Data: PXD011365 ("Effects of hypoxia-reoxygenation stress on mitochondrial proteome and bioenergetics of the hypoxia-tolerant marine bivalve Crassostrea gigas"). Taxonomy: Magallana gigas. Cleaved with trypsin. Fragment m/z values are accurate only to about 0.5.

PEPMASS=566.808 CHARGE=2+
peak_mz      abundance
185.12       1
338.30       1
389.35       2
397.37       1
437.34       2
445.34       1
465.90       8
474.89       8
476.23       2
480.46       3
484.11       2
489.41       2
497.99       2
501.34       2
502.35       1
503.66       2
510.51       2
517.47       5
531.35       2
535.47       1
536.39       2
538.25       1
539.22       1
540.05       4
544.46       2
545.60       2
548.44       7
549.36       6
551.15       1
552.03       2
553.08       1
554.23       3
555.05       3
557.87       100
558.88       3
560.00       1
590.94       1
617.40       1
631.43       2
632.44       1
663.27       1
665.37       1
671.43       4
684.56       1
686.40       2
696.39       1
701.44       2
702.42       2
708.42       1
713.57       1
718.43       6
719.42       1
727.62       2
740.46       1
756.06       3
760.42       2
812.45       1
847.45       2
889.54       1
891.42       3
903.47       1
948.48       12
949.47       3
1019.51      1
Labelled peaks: 718.43 -> y6, 847.45 -> y7, 948.48 -> y8, 474.89 -> y8^2, 701.44 -> y6-NH3, 557.87 -> precursor-H2O^2, 719.42 -> y6 13C, 949.47 -> y8 13C
Suggested sequence: LATESELLEK (0.99)
Modifications: none
Molecular formula: C49H85N11O19
Bond coverage: 3 of 9
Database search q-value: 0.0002
Measured neutral mass: 1131.601 Da
Order not shown by the fragments: L1-A2, S5-K10